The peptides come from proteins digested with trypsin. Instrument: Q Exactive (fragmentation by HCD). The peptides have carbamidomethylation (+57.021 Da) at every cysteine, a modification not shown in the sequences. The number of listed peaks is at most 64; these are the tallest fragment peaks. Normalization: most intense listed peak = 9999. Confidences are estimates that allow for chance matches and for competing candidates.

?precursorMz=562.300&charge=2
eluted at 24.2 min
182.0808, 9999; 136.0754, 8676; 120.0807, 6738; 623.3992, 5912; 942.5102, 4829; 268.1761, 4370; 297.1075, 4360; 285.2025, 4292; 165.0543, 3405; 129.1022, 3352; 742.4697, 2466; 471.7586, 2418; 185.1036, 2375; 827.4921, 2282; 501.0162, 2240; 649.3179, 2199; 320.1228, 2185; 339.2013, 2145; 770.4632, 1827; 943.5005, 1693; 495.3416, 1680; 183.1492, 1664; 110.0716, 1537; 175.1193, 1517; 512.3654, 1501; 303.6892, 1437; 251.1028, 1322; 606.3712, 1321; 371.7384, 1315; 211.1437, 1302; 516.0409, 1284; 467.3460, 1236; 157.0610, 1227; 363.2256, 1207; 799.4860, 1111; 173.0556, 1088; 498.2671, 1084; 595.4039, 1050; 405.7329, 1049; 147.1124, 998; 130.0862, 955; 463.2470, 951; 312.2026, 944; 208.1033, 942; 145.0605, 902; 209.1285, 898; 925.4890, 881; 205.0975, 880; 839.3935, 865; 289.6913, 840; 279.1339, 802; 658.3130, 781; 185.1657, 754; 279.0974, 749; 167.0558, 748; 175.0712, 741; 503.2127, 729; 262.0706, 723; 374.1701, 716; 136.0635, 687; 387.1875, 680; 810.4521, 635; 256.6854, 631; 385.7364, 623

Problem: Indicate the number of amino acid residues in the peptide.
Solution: 9 residues long.

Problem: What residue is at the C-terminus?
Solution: The residue is tyrosine (Y).

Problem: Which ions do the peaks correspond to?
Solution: 182.0808 = y1, 297.1075 = y2, 839.3935 = y7, 285.2025 = b2, 495.3416 = b4, 623.3992 = b5, 312.2026 = b5^2, 770.4632 = b6, 385.7364 = b6^2, 827.4921 = b7, 942.5102 = b8, 471.7586 = b8^2, 279.0974 = y2-H2O, 268.1761 = b2-NH3, 606.3712 = b5-NH3, 303.6892 = b5-NH3^2, 810.4521 = b7-NH3, 405.7329 = b7-NH3^2, 925.4890 = b8-NH3, 463.2470 = b8-NH3^2, 467.3460 = a4, 595.4039 = a5, 742.4697 = a6, 145.0605 = GD-CO internal, 173.0556 = GD internal, 183.1492 = PL-CO internal, 205.0975 = FG internal, 211.1437 = PL internal, 320.1228 = FGD internal, 339.2013 = PLQ internal, 120.0807 = imm. F, 136.0754 = imm. Y

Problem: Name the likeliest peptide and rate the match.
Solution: KRPLQFGDY
Match probability: 0.99

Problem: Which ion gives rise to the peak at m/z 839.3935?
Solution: m/z 839.3935 is due to y7, that is, the last 7 residues (PLQFGDY), charge 1+.

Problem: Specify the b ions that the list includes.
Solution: b2, b4, b5, b6, b7 and b8.

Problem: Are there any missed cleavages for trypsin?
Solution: The missed-cleavage count is 1, with no cut after K1.